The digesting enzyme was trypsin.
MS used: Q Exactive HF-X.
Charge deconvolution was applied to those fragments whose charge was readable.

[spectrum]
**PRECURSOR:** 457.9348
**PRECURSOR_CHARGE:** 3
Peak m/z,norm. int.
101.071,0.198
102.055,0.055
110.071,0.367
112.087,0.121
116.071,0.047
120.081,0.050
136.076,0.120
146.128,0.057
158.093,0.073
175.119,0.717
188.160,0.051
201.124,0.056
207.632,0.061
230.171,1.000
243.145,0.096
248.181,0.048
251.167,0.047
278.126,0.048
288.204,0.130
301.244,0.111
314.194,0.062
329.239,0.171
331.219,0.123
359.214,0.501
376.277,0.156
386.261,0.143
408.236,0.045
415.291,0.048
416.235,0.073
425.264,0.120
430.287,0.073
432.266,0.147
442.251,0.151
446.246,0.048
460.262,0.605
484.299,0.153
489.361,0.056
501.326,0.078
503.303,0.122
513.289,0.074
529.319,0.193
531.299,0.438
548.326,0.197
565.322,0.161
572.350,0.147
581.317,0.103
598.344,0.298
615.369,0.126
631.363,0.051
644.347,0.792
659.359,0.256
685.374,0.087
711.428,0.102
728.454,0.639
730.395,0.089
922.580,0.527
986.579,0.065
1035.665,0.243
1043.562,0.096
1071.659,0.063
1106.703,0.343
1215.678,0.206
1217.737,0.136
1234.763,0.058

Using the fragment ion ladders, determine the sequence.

Neutral precursor mass: 1370.783 Da, from m/z 457.9348 at charge 3+.

Reading the y ions from the C-terminus, with water plus a proton (19.018) as the start:
y1 175.119: +156.101 = R
y2 331.219: +156.100 = R
y4 501.326: +170.107 = tentatively A + V, or G + L/I, order unknown
y5 615.369: +114.043 = N
y6 728.454: +113.085 = L/I
y 1043.562: +315.108 = tentatively E + W, order unknown
Last y ion to whole peptide (MH+): 328.23 = V with the terminal +229.16

Take a proton (1.007) as the start and read the b series from the N-terminus:
b1 329.239: +328.232 = V with the terminal +229.16
b3 529.319: +200.080 = tentatively A + E, order unknown
b4 644.347: +115.028 = D

These singly charged ions give only part of the sequence: (tmt)-V[gap 200.080]DLN[gap 170.107]RR. Any L could be I.

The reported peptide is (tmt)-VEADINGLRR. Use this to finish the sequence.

- EA: calculated 200.080, observed 200.080
- GL: calculated 170.106, observed 170.107
Calculated mass 1370.783 Da; observed 1370.783 Da.

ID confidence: near certain
Fragment assignments:
immonium E: 102.06
immonium R-NH3: 112.09
y(1)-NH3: 158.09
y(1): 175.12
whole tag: 230.17
y(4) 2+: 251.17
a(1): 301.24
y(2)-NH3: 314.19
b(1): 329.24
y(2): 331.22
a(2): 430.29
y(4)-NH3: 484.30
y(4): 501.33
b(3): 529.32
y(5)-NH3: 598.34
y(5): 615.37
b(4): 644.35
y(6)-NH3: 711.43
y(6): 728.45
y(9): 1043.56